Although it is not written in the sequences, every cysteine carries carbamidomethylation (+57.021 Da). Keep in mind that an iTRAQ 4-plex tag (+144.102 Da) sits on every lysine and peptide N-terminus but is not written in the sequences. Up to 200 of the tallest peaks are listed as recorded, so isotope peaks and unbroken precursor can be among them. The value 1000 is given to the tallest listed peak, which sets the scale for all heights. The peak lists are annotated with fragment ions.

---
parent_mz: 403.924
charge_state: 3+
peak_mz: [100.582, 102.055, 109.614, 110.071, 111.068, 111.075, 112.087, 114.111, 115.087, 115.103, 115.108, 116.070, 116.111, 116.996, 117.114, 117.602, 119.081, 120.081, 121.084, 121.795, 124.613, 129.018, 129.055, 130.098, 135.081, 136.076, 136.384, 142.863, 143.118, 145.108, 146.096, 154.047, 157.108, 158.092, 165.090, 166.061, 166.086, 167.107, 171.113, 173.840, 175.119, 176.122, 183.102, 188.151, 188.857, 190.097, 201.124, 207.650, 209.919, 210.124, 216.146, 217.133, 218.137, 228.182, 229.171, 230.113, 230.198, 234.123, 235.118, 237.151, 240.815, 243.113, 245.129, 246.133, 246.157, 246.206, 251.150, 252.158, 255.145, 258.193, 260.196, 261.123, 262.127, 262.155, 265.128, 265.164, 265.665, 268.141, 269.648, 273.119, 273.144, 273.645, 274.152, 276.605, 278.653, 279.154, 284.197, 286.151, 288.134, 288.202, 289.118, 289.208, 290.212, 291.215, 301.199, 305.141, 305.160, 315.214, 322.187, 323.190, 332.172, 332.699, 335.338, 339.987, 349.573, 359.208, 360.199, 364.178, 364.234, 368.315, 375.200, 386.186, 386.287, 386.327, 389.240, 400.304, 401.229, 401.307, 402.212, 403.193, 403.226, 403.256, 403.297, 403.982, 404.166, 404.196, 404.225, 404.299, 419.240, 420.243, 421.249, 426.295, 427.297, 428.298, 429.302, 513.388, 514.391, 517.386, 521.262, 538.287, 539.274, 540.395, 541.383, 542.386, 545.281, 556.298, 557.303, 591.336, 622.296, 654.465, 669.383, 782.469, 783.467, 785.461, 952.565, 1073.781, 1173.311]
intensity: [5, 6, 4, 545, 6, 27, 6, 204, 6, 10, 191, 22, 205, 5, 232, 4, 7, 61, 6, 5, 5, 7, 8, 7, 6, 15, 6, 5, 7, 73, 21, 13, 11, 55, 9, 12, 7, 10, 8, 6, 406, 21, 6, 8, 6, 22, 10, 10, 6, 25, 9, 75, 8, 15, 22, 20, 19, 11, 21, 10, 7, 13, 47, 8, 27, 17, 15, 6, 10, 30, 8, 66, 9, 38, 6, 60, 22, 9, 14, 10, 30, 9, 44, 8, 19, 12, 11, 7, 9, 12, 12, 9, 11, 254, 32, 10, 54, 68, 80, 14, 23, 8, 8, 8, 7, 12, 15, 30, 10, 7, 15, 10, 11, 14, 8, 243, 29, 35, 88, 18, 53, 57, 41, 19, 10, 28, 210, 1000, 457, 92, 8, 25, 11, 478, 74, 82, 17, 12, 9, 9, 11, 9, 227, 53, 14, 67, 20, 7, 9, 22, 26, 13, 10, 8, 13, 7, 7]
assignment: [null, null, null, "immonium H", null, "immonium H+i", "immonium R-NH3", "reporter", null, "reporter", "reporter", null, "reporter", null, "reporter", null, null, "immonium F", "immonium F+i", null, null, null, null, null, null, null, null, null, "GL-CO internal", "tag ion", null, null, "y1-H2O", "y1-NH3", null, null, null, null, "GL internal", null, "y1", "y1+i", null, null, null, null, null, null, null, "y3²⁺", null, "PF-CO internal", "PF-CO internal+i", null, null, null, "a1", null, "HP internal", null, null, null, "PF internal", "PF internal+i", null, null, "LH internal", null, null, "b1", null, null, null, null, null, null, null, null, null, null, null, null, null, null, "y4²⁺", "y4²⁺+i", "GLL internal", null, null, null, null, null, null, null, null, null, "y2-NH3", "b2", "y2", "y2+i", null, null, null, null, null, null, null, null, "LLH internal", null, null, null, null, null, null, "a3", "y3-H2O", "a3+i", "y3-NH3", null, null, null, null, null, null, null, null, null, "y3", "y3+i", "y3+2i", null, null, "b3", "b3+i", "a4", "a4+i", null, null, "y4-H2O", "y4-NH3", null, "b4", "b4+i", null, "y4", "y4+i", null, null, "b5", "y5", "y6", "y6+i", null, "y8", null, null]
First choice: LGLLLHPFR
Confidence: almost certain
Intensity explained: 62% | Bond coverage: 8 of 8 | Protein's organism: Mus musculus | Observed mass: 1208.750 Da | Termini: one end was not made by the enzyme | Order not fixed by the main ion series: none

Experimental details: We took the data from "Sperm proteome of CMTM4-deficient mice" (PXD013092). The sample was sourced from Mus musculus. Experimental condition: material: sperm; itraq mix: Cmtm4 knockout and wild type. The peptides result from digestion with trypsin. For these measurements the instrument was Q Exactive.